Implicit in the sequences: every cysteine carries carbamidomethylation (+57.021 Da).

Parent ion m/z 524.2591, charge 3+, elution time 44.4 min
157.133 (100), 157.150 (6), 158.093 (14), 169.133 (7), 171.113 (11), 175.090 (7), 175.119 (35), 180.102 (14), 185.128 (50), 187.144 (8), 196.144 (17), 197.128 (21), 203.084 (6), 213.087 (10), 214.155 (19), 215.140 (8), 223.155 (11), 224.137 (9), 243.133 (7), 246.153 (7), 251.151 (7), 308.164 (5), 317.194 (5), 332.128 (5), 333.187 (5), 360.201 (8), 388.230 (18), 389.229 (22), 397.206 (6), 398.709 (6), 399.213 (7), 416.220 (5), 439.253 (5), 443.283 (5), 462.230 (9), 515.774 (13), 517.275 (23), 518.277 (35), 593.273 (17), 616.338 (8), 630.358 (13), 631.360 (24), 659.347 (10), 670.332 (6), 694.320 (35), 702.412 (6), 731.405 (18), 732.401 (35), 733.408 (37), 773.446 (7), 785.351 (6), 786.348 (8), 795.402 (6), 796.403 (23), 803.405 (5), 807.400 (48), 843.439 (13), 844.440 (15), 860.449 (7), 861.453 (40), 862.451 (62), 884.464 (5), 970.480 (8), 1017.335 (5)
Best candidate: AVAMEVSSHGLEQGR
Confidence: 90%
PTMs: none
Molecular formula: C64H107N21O23S
Calculated monoisotopic mass: 1569.7569 Da
Intensity explained: 14%
Organism: Cupriavidus metallidurans
Observed mass: 1569.755 Da
Order not shown by the fragments: A1-V2, A3-V6, G10-E12
Peak identities:
y1-NH3 158.093
b2 171.113
y1 175.119
a3 214.155
b3-H2O 224.137
y3 360.201
y7++ 398.709
y6 659.347
b13++ 670.332
y7 796.403
y9 970.480
Looks chimeric with: ALETIEAAAR/2 at m/z 522.79, with b2 185.128, y3 317.194, y4 388.230, y5 517.275, y6 630.358, y7 731.405, y8 860.449

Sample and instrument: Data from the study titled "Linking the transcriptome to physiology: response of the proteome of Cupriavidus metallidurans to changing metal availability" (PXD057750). Sample species: Cupriavidus metallidurans CH34. Proteolytic enzyme: trypsin. Acquisition details: instrument Orbitrap Exploris 480, fragmentation HCD.